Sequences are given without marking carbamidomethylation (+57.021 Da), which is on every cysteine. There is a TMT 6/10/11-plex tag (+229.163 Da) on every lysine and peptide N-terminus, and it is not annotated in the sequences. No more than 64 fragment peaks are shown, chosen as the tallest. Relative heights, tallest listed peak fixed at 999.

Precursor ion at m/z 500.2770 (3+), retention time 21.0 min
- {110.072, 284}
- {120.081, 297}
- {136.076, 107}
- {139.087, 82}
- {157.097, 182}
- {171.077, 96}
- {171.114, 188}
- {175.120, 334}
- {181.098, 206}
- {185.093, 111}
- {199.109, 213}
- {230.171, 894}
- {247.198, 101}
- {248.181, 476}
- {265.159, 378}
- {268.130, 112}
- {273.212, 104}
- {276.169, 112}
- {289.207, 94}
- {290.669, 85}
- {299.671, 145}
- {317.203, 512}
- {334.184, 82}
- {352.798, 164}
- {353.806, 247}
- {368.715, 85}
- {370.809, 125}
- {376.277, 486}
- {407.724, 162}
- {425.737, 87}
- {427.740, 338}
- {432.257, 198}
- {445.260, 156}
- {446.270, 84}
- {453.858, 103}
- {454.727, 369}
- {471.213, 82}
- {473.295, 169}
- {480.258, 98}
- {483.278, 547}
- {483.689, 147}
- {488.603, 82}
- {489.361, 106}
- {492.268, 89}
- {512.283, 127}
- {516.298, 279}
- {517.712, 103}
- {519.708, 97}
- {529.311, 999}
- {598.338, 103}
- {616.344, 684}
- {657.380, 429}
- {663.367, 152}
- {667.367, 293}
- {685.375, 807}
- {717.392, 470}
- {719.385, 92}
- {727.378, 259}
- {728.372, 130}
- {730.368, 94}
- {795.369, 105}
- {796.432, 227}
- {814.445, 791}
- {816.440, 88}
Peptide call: SPSPSPTSPGSLR
Confidence in the match: fairly high, 90%
Competing matches: none
Elemental formula: C61[13C]4H108N17[15N]O22 | Precursor mass error: +6.8 ppm | Cleavages seen: 8 of 12 | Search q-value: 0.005 | Source protein: Serine/threonine-protein kinase DCLK1 (Dclk1, Q9JLM8) | Position in protein: 330-342 | Protein's organism: Mus musculus | Observed mass: 1497.809 Da | Order taken from the database: P2-P4, G10-L12
Peaks accounted for: internal PS-28 (157.097) | internal PT-28 (171.114) | y1 (175.120) | internal PT-18 (181.098) | internal PS (185.093) | internal PT (199.109) | intact tag (230.171) | y5(2+) (265.159) | a1 (289.207) | y6-18(2+) (299.671) | b1 (317.203) | y8(2+) (407.724) | y4 (432.257) | a3 (473.295) | b3-18 (483.278) | y5-17 (512.283) | y5 (529.311) | b4 (598.338) | y6 (616.344) | a5 (657.380) | b5-18 (667.367) | b5 (685.375) | y7 (717.392) | y8-18 (796.432) | y8 (814.445)

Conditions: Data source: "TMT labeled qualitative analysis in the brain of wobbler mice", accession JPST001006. Sample from Mus musculus. Sample details: material: brain; tmt mix: wobbler and wild type; fraction: 5. The peptides come from proteins digested with trypsin. MS used: Q Exactive.